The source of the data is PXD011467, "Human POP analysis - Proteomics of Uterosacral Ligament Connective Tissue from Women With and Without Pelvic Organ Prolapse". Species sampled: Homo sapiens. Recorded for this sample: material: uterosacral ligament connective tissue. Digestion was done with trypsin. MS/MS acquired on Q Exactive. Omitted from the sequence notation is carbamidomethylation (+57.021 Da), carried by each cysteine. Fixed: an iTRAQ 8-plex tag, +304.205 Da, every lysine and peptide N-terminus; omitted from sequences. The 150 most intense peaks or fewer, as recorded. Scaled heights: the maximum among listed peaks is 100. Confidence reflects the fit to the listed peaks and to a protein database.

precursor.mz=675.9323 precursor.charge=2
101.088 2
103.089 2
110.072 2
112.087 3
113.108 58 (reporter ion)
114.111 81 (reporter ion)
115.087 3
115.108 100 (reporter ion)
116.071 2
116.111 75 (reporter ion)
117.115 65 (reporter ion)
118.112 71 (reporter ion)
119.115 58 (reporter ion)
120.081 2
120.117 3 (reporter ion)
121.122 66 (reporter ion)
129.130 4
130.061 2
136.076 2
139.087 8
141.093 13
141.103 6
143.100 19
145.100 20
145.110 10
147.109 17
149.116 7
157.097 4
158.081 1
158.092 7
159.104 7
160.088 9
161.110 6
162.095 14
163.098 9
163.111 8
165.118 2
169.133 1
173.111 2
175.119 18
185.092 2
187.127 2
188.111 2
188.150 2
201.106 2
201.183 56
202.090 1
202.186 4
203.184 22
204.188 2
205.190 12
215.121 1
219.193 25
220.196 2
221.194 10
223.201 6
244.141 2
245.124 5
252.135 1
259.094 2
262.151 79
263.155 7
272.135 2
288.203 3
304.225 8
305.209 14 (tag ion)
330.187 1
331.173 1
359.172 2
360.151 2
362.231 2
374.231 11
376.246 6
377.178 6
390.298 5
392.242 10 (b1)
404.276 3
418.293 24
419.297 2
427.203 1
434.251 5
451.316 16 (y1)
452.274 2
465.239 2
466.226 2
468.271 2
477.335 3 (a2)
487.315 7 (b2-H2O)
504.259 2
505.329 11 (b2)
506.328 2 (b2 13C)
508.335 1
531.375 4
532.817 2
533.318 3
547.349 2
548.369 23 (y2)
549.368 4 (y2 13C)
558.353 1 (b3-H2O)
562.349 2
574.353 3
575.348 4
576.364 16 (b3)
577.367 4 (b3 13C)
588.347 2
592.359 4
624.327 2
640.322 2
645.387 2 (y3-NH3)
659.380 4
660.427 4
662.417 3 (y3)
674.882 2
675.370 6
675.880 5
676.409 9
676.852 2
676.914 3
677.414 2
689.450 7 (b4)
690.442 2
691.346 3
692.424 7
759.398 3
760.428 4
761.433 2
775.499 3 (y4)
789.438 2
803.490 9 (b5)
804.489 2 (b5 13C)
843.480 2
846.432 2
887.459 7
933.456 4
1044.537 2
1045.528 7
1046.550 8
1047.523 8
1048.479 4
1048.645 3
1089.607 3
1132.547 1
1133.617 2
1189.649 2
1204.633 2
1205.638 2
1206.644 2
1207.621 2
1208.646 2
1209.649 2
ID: SLAINPK, probable
Molecular formula: C47[13C]14H107N15[15N]2O16; Calculated monoisotopic mass: 1349.8492 Da; Error: +0.6 ppm; Matched intensity: 50%; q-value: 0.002; Organism: Homo sapiens; Order not fixed by the main ion series: none